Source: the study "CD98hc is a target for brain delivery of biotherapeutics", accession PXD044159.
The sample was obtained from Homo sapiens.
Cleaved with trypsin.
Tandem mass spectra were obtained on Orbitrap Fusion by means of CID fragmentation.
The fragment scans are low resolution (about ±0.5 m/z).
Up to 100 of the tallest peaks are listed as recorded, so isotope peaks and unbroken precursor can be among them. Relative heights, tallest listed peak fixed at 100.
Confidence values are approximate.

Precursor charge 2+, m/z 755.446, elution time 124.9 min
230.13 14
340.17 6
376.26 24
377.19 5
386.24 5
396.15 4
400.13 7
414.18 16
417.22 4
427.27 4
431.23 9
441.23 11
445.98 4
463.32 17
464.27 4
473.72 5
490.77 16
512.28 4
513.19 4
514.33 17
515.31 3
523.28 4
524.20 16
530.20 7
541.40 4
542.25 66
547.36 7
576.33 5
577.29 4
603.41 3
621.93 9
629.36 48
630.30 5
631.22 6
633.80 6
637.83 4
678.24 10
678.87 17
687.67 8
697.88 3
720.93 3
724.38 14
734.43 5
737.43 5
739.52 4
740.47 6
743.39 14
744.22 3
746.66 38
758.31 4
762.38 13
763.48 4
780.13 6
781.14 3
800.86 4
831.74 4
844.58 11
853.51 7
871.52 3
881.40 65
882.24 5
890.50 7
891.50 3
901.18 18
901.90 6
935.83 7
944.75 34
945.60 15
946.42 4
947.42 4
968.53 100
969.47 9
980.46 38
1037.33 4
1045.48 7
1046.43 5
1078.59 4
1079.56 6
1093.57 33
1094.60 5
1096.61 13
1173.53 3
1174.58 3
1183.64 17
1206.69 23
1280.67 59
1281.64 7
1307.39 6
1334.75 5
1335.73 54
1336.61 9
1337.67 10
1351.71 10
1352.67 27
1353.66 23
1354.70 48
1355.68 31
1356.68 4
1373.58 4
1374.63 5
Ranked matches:
1. [TMT6plex]-PSQPIEVLLER (prob. 99%)
PTMs: a TMT 6/10/11-plex tag on the N-terminus | Explained intensity: 50% | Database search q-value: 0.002 | Protein: Vinexin (SORBS3, O60504) | Protein positions: 267-277 | Taxon: Homo sapiens | Measured neutral mass: 1508.877 Da | Order taken from the database: none
Fragment assignments: 968.53 y8; 542.25 b3; 881.40 b6; 1335.73 b10; 629.36 y5; 980.46 b7; 746.66 precursor-H2O 2+; 1093.57 b8; 1206.69 b9; 514.33 a3; 1183.64 y10; 414.18 b2; 524.20 b3-H2O; 724.38 a5; 1096.61 y9; 969.47 y8 isotope; 1336.61 b10 isotope; 530.20 y4; 400.13 y3-NH3; 1079.56 y9-NH3; 740.47 y6-H2O; 882.24 b6 isotope; 734.43 b5-H2O; 630.30 y5 isotope; 386.24 a2; 1094.60 b8 isotope; 417.22 y3; 1078.59 y9-H2O; 513.19 y4-NH3; 758.31 y6; 396.15 b2-H2O; 512.28 y4-H2O; 871.52 y7